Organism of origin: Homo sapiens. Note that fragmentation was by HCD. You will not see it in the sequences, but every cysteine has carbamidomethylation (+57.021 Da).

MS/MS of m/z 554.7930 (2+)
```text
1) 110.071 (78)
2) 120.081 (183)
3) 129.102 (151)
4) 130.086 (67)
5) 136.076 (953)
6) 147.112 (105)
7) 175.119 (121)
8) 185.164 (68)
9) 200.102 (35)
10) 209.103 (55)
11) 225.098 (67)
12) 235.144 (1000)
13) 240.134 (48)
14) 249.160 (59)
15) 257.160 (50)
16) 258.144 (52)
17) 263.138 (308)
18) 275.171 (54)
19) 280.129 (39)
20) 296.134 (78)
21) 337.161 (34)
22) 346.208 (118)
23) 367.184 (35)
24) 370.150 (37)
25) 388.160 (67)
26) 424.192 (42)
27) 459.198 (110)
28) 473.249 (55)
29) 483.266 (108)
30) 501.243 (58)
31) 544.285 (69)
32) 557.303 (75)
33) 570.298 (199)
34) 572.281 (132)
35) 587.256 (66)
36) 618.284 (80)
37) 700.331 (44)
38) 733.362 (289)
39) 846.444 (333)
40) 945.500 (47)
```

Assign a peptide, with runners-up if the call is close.
YVIYSHAQK [99%]

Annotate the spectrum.
y1 = 147.11, y2 = 275.17, y3 = 346.21, y4 = 483.27, y5 = 570.30, y6 = 733.36, y6^2 = 367.18, y7 = 846.44, b2 = 263.14, y1-H2O = 129.10, y1-NH3 = 130.09, y2-H2O = 257.16, y2-NH3 = 258.14, a2 = 235.14, internal-AQ = 200.10, internal-HA = 209.10, internal-SH = 225.10, internal-SHA = 296.13, internal-HAQ = 337.16, internal-YSH-H2O = 370.15, internal-YSH = 388.16, internal-SHAQ = 424.19, internal-YSHA = 459.20, internal-IYSH = 501.24, imm(H) = 110.07, imm(Y) = 136.08